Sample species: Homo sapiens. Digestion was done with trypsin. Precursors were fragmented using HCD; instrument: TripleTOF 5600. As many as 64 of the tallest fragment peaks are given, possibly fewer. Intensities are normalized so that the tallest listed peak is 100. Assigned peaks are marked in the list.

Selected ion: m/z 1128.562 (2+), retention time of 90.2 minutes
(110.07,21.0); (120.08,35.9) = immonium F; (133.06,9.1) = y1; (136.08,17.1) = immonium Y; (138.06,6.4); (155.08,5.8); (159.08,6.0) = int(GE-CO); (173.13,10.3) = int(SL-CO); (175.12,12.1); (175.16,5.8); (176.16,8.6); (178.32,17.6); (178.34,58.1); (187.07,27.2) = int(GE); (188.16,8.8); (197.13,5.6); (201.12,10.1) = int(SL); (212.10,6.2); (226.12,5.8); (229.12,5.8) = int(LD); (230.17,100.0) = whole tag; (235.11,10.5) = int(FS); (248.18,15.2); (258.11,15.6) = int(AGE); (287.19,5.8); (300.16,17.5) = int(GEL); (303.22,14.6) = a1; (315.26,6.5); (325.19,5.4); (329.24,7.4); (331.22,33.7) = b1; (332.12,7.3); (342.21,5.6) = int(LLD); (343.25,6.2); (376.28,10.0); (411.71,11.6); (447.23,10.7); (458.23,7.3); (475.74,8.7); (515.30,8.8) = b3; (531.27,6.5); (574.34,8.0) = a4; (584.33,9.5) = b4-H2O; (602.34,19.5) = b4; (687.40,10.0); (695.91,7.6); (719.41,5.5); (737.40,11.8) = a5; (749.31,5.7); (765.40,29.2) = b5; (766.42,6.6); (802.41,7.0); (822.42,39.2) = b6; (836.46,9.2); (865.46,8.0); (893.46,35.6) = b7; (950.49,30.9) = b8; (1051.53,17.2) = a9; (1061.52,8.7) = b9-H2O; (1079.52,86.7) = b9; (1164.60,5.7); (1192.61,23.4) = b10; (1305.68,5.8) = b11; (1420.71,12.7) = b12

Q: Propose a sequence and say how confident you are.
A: [TMT6plex]-TPSSYGAGELLDFSLADAVN [high, 90%]

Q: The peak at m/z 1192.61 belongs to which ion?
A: m/z 1192.61, ion b10, the first 10 residues (TPSSYGAGEL), charge 1+.